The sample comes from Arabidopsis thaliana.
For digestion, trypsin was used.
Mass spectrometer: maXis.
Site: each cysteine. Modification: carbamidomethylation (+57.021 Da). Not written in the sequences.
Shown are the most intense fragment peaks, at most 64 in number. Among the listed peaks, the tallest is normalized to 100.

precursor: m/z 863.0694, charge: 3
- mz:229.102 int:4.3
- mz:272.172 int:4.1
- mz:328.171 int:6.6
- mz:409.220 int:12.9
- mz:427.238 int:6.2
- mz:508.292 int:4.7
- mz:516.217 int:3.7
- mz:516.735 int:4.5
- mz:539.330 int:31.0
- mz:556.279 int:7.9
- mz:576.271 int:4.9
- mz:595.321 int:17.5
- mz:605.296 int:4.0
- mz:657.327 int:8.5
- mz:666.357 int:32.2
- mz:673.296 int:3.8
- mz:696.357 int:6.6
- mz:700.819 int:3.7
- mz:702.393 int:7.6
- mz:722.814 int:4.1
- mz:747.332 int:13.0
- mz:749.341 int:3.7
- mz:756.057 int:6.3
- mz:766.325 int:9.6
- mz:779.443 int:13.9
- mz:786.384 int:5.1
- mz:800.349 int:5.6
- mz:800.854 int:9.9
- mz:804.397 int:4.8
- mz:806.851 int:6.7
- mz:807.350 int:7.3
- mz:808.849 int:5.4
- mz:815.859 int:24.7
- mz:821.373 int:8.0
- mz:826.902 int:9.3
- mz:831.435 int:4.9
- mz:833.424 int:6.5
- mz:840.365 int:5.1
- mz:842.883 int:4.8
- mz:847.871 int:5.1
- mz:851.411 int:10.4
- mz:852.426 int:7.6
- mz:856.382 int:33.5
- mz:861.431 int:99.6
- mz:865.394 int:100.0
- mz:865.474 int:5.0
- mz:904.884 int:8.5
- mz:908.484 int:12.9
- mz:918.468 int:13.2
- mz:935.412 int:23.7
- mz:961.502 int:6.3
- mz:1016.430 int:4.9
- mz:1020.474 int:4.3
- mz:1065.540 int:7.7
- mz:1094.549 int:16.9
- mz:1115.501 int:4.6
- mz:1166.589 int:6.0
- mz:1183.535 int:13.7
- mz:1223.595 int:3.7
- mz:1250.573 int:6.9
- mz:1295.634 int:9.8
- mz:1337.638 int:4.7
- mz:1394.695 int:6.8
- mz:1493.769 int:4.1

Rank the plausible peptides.
KETFDEANPFANEGEEIASVAYR (99%)

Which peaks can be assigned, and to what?
y3 = 409.220 | y4 = 508.292 | b9²⁺ = 516.735 | y5 = 595.321 | y6 = 666.357 | b13²⁺ = 747.332 | y7 = 779.443 | b7 = 821.373 | y15²⁺ = 826.902 | b15²⁺ = 840.365 | b16²⁺ = 904.884 | y8 = 908.484 | b8 = 935.412 | y10 = 1094.549 | y11 = 1223.595 | b11 = 1250.573 | y12 = 1337.638